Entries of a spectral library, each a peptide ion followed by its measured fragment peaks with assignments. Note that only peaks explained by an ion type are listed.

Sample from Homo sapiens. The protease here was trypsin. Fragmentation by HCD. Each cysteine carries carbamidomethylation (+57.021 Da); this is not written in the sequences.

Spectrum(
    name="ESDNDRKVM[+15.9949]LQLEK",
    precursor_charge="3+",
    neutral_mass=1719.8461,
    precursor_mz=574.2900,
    MZ=np.array([129.103, 130.087, 147.113, 189.087, 199.072, 258.146, 276.156, 463.924, 531.277, 548.848, 568.288, 580.849, 630.389, 657.809, 658.310, 713.427, 714.850, 720.895, 752.899, 753.397, 764.412, 777.418, 778.871, 787.887, 796.414, 827.361]),
    h=np.array([256, 232, 270, 71, 69, 131, 80, 74, 129, 71, 1000, 101, 73, 75, 78, 94, 73, 87, 110, 115, 112, 107, 63, 78, 169, 74]),
    label=["y1-H2O+", "y1-NH3+", "y1+", "a2+", "b2-H2O+", "y2-H2O+", "y2+", "y11+++", "y13+++", "y9-CH4SO++", "precursor-H2O+++", "y9++", "y5+", "b11-H2O++", "b11-NH3++", "y6-CH4SO+", "b12-NH3++", "y12-CH4SO++", "y12++", "y12++ M+1", "y13-CH4SO++", "y6+", "b13-H2O++", "b13++", "y13++", "b7-H2O+"]
)
Assignment confidence: 0.99

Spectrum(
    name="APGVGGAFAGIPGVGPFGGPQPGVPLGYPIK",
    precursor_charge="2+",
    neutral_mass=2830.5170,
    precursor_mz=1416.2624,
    MZ=np.array([357.249, 439.229, 510.268, 577.334, 629.342, 657.335, 728.374, 785.394, 787.472, 870.483, 880.470, 898.478, 967.529, 968.031, 1040.615, 1151.625, 1265.734, 1322.746, 1379.775, 1623.893, 1624.887, 1680.919, 1681.910, 1934.071, 2104.183]),
    h=np.array([301, 131, 91, 85, 75, 207, 142, 212, 624, 201, 132, 752, 118, 189, 362, 124, 103, 71, 94, 99, 121, 291, 397, 1000, 81]),
    label=["y3+", "b6+", "b7+", "y5+", "a8+", "b8+", "b9+", "b10+", "y7+", "a11+", "b11-H2O+", "b11+", "y20++", "y20++ M+1", "y10+", "b14+", "y12+", "y13+", "y14+", "y16+", "y16+ M+1", "y17+", "y17+ M+1", "y20+", "y22+"]
)
Assignment confidence: 0.99